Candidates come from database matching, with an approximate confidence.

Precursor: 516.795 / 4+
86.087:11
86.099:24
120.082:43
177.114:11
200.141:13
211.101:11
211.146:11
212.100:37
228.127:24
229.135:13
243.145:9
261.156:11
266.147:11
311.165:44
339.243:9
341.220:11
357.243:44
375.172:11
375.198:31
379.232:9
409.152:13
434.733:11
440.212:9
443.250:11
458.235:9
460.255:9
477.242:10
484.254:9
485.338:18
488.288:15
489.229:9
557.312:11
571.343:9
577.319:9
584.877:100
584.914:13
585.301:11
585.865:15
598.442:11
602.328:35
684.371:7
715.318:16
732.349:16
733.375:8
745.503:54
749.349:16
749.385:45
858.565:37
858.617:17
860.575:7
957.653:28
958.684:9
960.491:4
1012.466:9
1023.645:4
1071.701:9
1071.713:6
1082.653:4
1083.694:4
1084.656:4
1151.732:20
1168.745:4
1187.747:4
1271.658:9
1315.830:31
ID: INLFNM(+15.99)FPNVIFLKPLK (prob. 0.65); INLFNM(+15.99)FPNVIFIKPLK (prob. 0.35)
These differ only by I and L, which have the same mass.
Annotation, assuming the first: immonium L/I 86.099, immonium F 120.082, y5(3+) 200.141, b2-NH3 211.101, int(PL) 211.146, int(PN) 212.100, b2 228.127, int(LF) 261.156, y3-H2O 339.243, b3 341.220, y3 357.243, int(NLF) 375.198, int(FNM(+15.99)) 409.152, int(FPNV) 458.235, y4 485.338, b4 488.288, y10(2+) 584.877, b5-NH3 585.301, y5 598.442, b5 602.328, b6-NH3 732.349, y6 745.503, b6 749.349, y7 858.565, y8 957.653, y9 1071.701, y10-NH3 1151.732, y10 1168.745, y11 1315.830

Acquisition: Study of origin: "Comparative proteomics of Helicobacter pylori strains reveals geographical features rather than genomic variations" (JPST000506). Recorded for this sample: organism: Helicobacter pylori. The sample was digested using trypsin.